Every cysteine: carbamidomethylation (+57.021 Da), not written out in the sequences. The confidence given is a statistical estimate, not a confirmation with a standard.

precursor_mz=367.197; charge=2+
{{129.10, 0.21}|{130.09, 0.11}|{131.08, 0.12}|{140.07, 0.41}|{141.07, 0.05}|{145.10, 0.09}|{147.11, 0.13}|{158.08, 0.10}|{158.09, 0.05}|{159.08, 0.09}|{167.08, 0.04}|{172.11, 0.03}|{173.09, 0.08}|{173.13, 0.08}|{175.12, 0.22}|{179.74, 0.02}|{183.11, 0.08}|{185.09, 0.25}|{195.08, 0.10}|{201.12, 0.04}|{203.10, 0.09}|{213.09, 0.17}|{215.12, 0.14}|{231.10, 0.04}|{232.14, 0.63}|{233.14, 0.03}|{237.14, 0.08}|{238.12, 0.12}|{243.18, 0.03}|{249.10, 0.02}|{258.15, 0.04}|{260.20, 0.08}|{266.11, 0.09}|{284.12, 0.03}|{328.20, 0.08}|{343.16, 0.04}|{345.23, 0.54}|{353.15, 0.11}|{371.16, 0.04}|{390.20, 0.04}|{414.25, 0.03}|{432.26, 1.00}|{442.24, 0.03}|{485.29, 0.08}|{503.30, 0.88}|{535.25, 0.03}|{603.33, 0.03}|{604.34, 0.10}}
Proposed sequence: ETASLGR, 99%
PTMs: none; Chemical formula: C29H52N10O12; Theoretical neutral mass: 732.3766 Da; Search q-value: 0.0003; Neutral mass: 732.379 Da
Fragment ions: 131.08: internal AS-CO; 141.07: internal AS-H2O; 145.10: internal TA-CO; 158.09: y1-NH3; 159.08: internal AS; 173.09: internal TA; 173.13: internal SL-CO; 175.12: y1; 183.11: internal SL-H2O; 201.12: internal SL; 203.10: a2; 213.09: b2-H2O; 215.12: y2-NH3; 231.10: b2; 232.14: y2; 258.15: internal SLG; 284.12: b3-H2O; 328.20: y3-NH3; 345.23: y3; 371.16: b4-H2O; 414.25: y4-H2O; 432.26: y4; 485.29: y5-H2O; 503.30: y5; 604.34: y6

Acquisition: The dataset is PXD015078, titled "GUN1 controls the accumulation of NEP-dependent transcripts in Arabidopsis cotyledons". Organism of origin: Arabidopsis thaliana. Sample details: strain: Col-0; genotype: wild type; material: seedlings (cotyledons); treatment: lincomycin; time: 6 days after sowing; extract: soluble protein fraction. Cleaved with trypsin. Acquisition was done on Q Exactive.